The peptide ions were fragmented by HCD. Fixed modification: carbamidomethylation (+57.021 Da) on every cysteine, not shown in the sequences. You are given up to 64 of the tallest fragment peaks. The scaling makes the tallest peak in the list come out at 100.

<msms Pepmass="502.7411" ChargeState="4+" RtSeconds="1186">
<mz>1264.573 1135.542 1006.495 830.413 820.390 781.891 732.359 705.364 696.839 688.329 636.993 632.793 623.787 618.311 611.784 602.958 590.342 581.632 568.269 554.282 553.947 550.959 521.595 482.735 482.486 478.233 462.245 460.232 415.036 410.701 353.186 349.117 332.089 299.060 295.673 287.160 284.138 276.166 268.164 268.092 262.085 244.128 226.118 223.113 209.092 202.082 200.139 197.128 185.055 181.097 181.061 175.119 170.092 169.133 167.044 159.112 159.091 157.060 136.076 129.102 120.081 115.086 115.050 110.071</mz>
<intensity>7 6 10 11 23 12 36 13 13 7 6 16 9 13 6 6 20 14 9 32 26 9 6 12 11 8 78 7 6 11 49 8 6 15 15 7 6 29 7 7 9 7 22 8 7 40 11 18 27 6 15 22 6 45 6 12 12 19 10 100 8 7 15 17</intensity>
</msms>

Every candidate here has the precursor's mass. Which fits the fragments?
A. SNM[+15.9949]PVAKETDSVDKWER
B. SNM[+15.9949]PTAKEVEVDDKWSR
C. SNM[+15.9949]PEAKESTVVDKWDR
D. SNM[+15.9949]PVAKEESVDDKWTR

It is D, SNM[+15.9949]PVAKEESVDDKWTR.

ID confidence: near certain, 99%
Peak labels: 159.091 is imm. W; 169.133 is internal-PV-CO; 175.119 is y1; 185.055 is b2-NH3; 197.128 is internal-PV; 200.139 is internal-AK; 202.082 is b2; 223.113 is y3-NH3(2+); 244.128 is internal-DK; 262.085 is internal-NM[+15.9949]; 268.164 is internal-PVA; 276.166 is y2; 287.160 is y4-NH3(2+); 295.673 is y4(2+); 332.089 is b3-NH3; 349.117 is b3; 353.186 is y5(2+); 410.701 is y6(2+); 460.232 is y7(2+); 462.245 is y3; 521.595 is y13(3+); 553.947 is y14(3+); 554.282 is y14(3+) iso1; 568.269 is y9(2+); 590.342 is y4; 602.958 is y15(3+); 623.787 is y10-H2O(2+); 632.793 is y10(2+); 696.839 is y11(2+); 705.364 is y5; 732.359 is y12(2+); 781.891 is y13(2+); 820.390 is y6; 830.413 is y14(2+); 1006.495 is y8; 1135.542 is y9; 1264.573 is y10